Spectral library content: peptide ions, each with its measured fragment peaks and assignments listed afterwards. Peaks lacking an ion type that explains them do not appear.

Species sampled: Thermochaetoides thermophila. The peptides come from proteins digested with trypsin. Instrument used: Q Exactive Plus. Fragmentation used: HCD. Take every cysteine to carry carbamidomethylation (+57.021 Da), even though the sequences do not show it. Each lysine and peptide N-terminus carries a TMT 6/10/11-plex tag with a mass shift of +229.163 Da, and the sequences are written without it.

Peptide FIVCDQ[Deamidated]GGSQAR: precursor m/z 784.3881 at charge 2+
175.118[285] y1
230.169[999] cleaved tag
349.242[81] a1
377.237[318] b1
462.328[86] a2
490.321[273] b2
575.290[142] y6
589.389[185] b3
704.330[335] y7
749.421[114] b4
775.873[177] prec-NH3 2+
819.357[73] y8
864.445[274] b5
979.385[245] y9
993.489[94] b6
1050.512[66] b7
1078.455[306] y10
1191.535[269] y11
Estimated probability: 0.99

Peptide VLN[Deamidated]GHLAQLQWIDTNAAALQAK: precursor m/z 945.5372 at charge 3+
110.071[65] imm. H
159.091[58] imm. W
230.169[165] cleaved tag
242.149[64] int. QL
313.185[59] int. LAQ
329.238[91] b1
370.207[49] int. QLQ
376.217[429] b5 2+
376.274[300] y1
428.228[40] int. LQW
432.759[280] b6 2+
442.321[117] b2
447.311[395] y2
468.278[438] b7 2+
532.307[999] b8 2+
557.348[432] b3
575.370[466] y3
588.849[474] b9 2+
614.370[146] b4
643.876[43] b10-H2O 2+
644.366[107] b10-NH3 2+
652.878[899] b10 2+
688.454[426] y4
737.407[43] b11-NH3 2+
745.918[356] b11 2+
751.428[312] b5
759.491[524] y5
802.460[120] b12 2+
830.528[545] y6
836.521[51] a6
851.460[40] b13-NH3 2+
859.972[168] b13 2+
864.512[240] b6
901.569[230] y7
901.991[48] b14-NH3 2+
935.551[297] b7
958.509[44] b15-H2O 2+
967.512[50] b15 2+
968.018[74] b15 2+ M+1
1003.037[121] b16 2+
1015.607[182] y8
1063.607[228] b8
1116.655[229] y9
1176.691[163] b9
1214.658[79] y10-NH3
1231.681[451] y10
1304.749[154] b10
1327.749[45] y11-NH3
1344.767[206] y11
1530.845[97] y12
Estimated probability: 0.99

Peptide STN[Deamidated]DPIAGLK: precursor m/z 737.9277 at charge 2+
230.170[994] cleaved tag
317.201[84] b1
376.275[553] y1
418.249[97] b2
489.359[96] y2
533.276[970] b3
546.382[211] y3
617.416[220] y4
648.303[860] b4
728.919[202] prec-H2O 2+
827.554[999] y6
929.476[87] b7
942.582[582] y7
986.497[90] b8
1099.581[90] b9
Estimated probability: 0.99

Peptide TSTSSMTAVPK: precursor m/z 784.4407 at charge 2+
230.169[321] cleaved tag
303.222[38] a1
331.216[93] b1
376.274[71] y1
418.249[65] b2
473.327[999] y2
519.296[48] b3
572.396[105] y3
606.328[56] b4
643.433[70] y4
693.361[112] b5
744.482[60] y5
775.437[179] prec-H2O 2+
775.933[205] prec-NH3 2+
824.400[96] b6
875.518[29] y6
907.435[22] b7-H2O
925.447[165] b7
962.550[32] y7
968.492[31] a8
978.474[86] b8-H2O
996.484[469] b8
1049.583[50] y8
1067.558[54] a9
1077.542[29] b9-H2O
1095.552[585] b9
1150.633[24] y9
1237.662[42] y10
Estimated probability: 0.99

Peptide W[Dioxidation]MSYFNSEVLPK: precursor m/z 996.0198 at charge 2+
230.170[485] cleaved tag
376.275[157] y1
448.237[285] b1
473.327[999] y2
579.279[133] b2
586.412[169] y3
666.311[156] b3
685.478[66] y4
811.364[41] b4-H2O
814.524[38] y5
829.375[160] b4
901.554[45] y6
976.442[121] b5
987.013[89] prec-H2O 2+
1015.596[66] y7
1090.480[81] b6
1162.660[50] y8
1177.514[43] b7
1288.545[39] b8-H2O
1306.560[230] b8
1325.731[43] y9
1405.624[173] b9
1412.753[40] y10
1501.693[37] b10-NH3
1518.710[132] b10
1543.798[36] y11
1544.794[39] y11 M+1
Estimated probability: 0.90

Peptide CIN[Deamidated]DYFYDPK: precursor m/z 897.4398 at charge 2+
120.080[56] imm. F
136.075[45] imm. Y
230.170[458] cleaved tag
362.205[37] a1
376.275[167] y1
390.200[99] b1
473.327[999] y2
475.289[26] a2
588.357[32] y3
618.309[150] b3
733.336[256] b4
751.413[28] y4
1015.472[30] a6
1043.463[88] b6
1061.549[39] y6
1206.533[46] b7
1321.557[452] b8
Estimated probability: 0.95